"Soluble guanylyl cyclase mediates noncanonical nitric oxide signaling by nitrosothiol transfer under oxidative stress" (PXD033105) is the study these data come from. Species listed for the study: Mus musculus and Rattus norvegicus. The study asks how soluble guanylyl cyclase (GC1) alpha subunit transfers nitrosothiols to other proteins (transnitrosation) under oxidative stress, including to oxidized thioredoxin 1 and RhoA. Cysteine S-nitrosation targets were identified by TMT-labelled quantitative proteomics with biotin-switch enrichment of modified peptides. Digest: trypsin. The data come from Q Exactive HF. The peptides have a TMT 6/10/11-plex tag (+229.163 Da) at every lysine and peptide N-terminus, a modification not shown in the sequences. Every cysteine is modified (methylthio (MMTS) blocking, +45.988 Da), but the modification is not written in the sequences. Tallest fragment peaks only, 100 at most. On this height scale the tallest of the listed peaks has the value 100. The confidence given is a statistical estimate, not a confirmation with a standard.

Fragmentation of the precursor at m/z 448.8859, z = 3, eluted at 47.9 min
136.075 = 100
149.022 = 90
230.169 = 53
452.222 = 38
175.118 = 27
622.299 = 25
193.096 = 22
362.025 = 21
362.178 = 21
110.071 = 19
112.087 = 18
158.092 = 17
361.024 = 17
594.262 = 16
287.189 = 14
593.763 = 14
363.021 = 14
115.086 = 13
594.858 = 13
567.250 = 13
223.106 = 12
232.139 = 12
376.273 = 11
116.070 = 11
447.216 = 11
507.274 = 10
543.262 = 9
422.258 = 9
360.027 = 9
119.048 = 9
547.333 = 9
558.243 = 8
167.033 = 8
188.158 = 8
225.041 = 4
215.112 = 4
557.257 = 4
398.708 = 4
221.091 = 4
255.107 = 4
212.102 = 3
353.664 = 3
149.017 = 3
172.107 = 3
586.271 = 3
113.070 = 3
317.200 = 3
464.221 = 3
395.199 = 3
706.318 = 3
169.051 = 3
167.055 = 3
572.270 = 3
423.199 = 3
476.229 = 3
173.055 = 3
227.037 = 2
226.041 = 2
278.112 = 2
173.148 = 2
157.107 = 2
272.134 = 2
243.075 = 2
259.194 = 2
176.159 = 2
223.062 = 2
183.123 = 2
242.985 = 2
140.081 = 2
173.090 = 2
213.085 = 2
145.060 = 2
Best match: GYGDRDGYGR
Estimated probability: 99%
Elemental formula: C54[13C]4H86N17[15N]O19
Precursor error: -4.6 ppm
Intensity explained: 49%
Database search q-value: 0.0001
Precursor neutral mass: 1343.636 Da
Order taken from the database: Y2-G3
Matched peaks: 112.087: immonium R-NH3, 136.075: immonium Y, 157.107: y1-H2O, 158.092: y1-NH3, 175.118: y1, 215.112: y2-NH3, 230.169: intact tag, 232.139: y2, 259.194: a1, 278.112: int. GYG, 287.189: b1, 353.664: y6-NH3^2+, 362.178: y6^2+, 395.199: y3, 422.258: a2, 447.216: b6^2+, 452.222: y4, 507.274: b3, 557.257: b8^2+, 567.250: y5, 622.299: b4, 706.318: y6-NH3